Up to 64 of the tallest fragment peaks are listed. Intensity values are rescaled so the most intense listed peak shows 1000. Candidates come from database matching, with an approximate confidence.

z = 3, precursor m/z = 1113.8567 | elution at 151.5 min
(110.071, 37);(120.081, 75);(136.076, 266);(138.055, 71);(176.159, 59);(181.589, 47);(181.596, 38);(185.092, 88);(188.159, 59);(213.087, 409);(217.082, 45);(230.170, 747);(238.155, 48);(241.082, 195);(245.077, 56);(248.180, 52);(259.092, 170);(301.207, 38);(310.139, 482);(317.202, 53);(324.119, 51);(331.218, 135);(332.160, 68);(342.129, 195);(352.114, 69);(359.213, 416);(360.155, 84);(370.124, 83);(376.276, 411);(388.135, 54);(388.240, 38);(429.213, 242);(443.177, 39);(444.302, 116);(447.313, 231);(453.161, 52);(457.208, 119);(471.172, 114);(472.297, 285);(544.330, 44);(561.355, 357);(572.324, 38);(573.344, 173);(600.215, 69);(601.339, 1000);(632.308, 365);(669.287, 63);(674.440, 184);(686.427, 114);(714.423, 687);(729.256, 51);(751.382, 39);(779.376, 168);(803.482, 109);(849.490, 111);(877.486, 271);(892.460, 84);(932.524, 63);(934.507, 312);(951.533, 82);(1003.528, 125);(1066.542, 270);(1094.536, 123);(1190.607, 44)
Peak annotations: {"immonium F": 120.081, "immonium Y": 136.076, "PD-CO internal": 185.092, "PD internal": 213.087, "DE-CO internal": 217.082, "intact tag": 230.170, "EE-H2O internal": 241.082, "DE internal": 245.077, "EE internal": 259.092, "PPD internal": 310.139, "PDE-H2O internal": 324.119, "a_1": 331.218, "PDE internal": 342.129, "b_1": 359.213, "PDF internal": 360.155, "EEE-H2O internal": 370.124, "y_1": 376.276, "EEE internal": 388.135, "a_2": 444.302, "y_2": 447.313, "PPDF internal": 457.208, "PDEE internal": 471.172, "b_2": 472.297, "y_3-NH3": 544.330, "y_3": 561.355, "a_3": 573.344, "PDEEE internal": 600.215, "b_3": 601.339, "PPDFPD internal": 669.287, "y_4": 674.440, "a_4": 686.427, "b_4": 714.423, "PDEEEE internal": 729.256, "y_5": 803.482, "a_5": 849.490, "b_5": 877.486, "y_6": 932.524, "b_6": 934.507, "a_7": 1066.542, "b_7": 1094.536, "y_8": 1190.607}
Best match: (+229.16)-EIELYGC(+57.02)PPDFPDEEEEEEEINAK(+229.16) (firm, 99%)
Formula: C140[13C]8H221N29[15N]2O54S; Error: +1.6 ppm; Explained intensity: 82%; Measured neutral mass: 3338.548 Da; Residues whose order the peaks leave open: P8-E16

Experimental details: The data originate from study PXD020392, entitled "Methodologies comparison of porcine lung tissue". Derived from Sus scrofa domesticus. Digested with trypsin. These are HCD spectra acquired on Orbitrap Fusion Lumos.